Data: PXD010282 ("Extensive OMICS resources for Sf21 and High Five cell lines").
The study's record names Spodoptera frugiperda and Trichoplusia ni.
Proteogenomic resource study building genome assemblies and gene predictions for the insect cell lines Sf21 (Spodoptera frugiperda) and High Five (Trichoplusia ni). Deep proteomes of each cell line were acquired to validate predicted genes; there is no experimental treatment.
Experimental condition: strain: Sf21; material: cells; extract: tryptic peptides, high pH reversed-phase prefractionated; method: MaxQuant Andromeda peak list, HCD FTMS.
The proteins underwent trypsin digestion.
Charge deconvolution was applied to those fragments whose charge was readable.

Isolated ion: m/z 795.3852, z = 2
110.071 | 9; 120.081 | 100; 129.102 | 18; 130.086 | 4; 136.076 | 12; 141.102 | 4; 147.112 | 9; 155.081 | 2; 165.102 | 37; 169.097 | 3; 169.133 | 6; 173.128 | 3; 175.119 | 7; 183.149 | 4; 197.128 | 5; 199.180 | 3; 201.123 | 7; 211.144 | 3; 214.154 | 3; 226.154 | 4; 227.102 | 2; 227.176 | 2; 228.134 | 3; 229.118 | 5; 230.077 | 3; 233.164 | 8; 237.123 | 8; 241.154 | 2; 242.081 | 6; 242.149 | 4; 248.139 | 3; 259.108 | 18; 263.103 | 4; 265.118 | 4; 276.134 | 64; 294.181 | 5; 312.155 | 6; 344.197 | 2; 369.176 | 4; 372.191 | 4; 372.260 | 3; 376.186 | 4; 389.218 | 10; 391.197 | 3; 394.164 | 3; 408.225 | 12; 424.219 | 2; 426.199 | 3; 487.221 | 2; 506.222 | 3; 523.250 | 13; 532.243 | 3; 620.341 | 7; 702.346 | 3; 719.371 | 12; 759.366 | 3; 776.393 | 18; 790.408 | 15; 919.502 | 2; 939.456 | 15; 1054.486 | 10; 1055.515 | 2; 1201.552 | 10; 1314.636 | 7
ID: FQLFDYGPVDNFK 99%
Modifications: none
Chemical formula: C77H104N16O21
Monoisotopic mass: 1588.7562 Da
Explained intensity: 70%
Protein: Gastric triacylglycerol lipase (LOC118271187, A0A2H1VB04)
Protein's organism: Spodoptera frugiperda
Measured neutral mass: 1588.756 Da
Assignments:
immonium F 120.081
y1-H2O 129.102
y1-NH3 130.086
immonium Y 136.076
y1 147.112
int GP 155.081
int PV-CO 169.133
int PV 197.128
int QL-CO 214.154
int DN 230.077
int QL 242.149
a2 248.139
b2-NH3 259.108
int FD 263.103
b2 276.134
y2 294.181
int PVD 312.155
int GPVD 369.176
b3-NH3 372.191
int LFD 376.186
b3 389.218
y3-NH3 391.197
y3 408.225
int PVDN 426.199
y4-NH3 506.222
y4 523.250
y6-NH3 702.346
y6 719.371
y7-NH3 759.366
y7 776.393
y8 939.456
y9 1054.486
y10 1201.552
y11 1314.636